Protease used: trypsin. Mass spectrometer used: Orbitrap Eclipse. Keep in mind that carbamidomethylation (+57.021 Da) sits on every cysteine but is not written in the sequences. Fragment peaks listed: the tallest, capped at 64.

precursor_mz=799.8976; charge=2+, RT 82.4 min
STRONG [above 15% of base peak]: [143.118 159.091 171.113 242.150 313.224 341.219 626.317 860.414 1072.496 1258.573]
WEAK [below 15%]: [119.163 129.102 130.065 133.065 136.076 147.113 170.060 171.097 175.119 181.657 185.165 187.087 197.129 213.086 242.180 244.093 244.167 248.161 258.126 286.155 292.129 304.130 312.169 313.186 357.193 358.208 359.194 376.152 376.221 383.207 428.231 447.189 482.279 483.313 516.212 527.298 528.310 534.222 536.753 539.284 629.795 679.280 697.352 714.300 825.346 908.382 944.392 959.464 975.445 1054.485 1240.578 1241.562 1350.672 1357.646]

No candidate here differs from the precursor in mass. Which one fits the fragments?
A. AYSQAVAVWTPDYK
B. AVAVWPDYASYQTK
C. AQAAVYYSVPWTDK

B
b and y ions matched to peaks: 1 for A, 17 for B and 1 for C.

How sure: 99%
Assigned peaks: 129.102 (y1-H2O); 136.076 (imm(Y)); 143.118 (a2); 147.113 (y1); 159.091 (imm(W)); 171.113 (b2); 213.086 (int(PD)); 242.150 (b3); 248.161 (y2); 286.155 (int(VW)); 292.129 (int(YQ)); 313.224 (a4); 341.219 (b4); 357.193 (int(AVW)); 358.208 (y3-H2O); 359.194 (y3-NH3); 376.152 (int(PDY)); 376.221 (y3); 383.207 (int(VWP)); 447.189 (int(PDYA)); 527.298 (b5); 534.222 (int(PDYAS)); 536.753 (y9^2+); 539.284 (y4); 626.317 (y5); 629.795 (y10^2+); 697.352 (y6); 860.414 (y7); 975.445 (y8); 1054.485 (y9-H2O); 1072.496 (y9); 1240.578 (y10-H2O); 1241.562 (y10-NH3); 1258.573 (y10); 1357.646 (y11)